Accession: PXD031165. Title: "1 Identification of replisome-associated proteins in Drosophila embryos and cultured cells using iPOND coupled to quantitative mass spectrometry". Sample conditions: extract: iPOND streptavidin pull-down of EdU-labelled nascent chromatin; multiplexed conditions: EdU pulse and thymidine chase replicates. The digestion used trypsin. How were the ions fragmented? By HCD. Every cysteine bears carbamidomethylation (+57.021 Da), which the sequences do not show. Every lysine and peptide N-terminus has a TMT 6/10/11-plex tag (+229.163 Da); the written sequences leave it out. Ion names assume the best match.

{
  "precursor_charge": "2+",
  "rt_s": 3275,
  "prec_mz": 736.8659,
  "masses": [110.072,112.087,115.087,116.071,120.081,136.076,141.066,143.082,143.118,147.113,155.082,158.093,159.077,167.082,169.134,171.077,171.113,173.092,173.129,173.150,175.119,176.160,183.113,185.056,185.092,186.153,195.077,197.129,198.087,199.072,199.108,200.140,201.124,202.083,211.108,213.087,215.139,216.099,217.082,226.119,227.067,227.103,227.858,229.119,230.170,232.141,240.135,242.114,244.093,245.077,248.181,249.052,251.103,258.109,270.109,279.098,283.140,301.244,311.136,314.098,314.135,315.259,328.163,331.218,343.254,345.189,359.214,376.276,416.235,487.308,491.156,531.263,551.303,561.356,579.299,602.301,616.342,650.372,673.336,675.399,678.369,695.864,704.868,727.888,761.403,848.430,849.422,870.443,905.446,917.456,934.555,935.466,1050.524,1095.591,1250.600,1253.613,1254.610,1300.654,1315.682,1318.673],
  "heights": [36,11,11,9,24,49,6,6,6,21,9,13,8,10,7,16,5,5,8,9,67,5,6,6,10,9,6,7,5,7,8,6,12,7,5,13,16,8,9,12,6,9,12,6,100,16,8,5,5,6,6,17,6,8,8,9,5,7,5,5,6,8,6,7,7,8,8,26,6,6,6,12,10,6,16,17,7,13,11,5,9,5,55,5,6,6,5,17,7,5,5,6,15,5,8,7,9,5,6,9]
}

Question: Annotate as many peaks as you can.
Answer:
112.09,imm(R-NH3)
136.08,imm(Y)
158.09,y1-NH3
175.12,y1
230.17,intact tag
232.14,y2
331.22,a1
359.21,b1
416.24,b2
551.30,a3
579.30,b3
650.37,a4
678.37,b4
704.87,parent-CH4SO²⁺
761.40,b5-CH4SO
935.47,b7-CH4SO
1050.52,y10-CH4SO

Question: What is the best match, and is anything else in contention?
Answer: EGYVM[+15.9949]SSIEGR (prob. 98%)

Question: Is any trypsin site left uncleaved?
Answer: The peptide contains none.

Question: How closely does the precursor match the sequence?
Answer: That is an error of -0.5 ppm, since the calculated m/z is 736.8663.